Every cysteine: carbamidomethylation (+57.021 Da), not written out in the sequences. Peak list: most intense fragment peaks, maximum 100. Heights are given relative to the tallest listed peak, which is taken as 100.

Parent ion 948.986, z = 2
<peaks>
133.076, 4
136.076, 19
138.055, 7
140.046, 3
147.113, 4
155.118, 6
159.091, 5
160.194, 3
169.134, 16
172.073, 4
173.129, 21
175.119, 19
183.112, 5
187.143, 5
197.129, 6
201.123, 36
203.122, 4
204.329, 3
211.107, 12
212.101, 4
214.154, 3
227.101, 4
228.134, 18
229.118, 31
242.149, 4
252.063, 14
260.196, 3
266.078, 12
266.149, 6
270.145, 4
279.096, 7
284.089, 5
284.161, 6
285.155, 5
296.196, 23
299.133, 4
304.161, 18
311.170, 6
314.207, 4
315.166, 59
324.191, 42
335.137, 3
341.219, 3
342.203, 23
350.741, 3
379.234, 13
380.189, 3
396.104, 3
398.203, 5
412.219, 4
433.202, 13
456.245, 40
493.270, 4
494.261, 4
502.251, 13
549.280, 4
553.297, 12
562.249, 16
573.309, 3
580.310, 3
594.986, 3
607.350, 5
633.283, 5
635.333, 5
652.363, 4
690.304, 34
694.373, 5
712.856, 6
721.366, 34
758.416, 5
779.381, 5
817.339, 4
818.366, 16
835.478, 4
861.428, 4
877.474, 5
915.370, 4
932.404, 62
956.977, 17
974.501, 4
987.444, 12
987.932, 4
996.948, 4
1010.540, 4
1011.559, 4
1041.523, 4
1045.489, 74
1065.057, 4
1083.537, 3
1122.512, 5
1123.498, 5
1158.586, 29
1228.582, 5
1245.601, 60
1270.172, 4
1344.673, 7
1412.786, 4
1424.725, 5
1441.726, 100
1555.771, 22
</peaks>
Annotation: 1441.726 = y13; 1045.489 = y9; 932.404 = y8; 1245.601 = y11; 315.166 = internal SLN; 324.191 = b3-H2O; 456.245 = b4; 201.123 = a2; 690.304 = y6; 721.366 = y13^2; 229.118 = b2; 342.203 = b3; 1555.771 = y14; 175.119 = y1; 228.134 = internal LN; 304.161 = y2; 169.134 = internal PV-CO; 562.249 = y4; 818.366 = y7; 433.202 = y3; 553.297 = b5; 211.107 = b2-H2O; 1344.673 = y12; 197.129 = internal PV; 311.170 = internal NPV; 712.856 = y13-NH3^2; 266.149 = internal PVS-H2O; 284.161 = internal PVS; 635.333 = b6-NH3; 398.203 = internal NPVS; 1228.582 = y11-NH3; 633.283 = y5; 652.363 = b6; 314.207 = a3; 212.101 = internal NP; 412.219 = internal SLNP; 915.370 = y8-NH3; 341.219 = internal ILN
First choice: [Acetyl]-VSLNPVSILNQGAEEER
Estimated confidence: 99%
Modifications: acetylation on the N-terminus | Intensity explained: 68% | Cleavages seen: 14 of 16 | Taxon: Nematostella vectensis | Residues the ladder does not order: V1-S2, S7-I8

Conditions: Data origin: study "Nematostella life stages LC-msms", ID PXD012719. The sample is from Nematostella vectensis. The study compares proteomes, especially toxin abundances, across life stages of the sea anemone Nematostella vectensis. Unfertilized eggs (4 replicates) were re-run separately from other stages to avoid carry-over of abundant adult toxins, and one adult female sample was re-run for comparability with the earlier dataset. Protease used: trypsin. The instrument was Q Exactive, and the fragmentation method was HCD.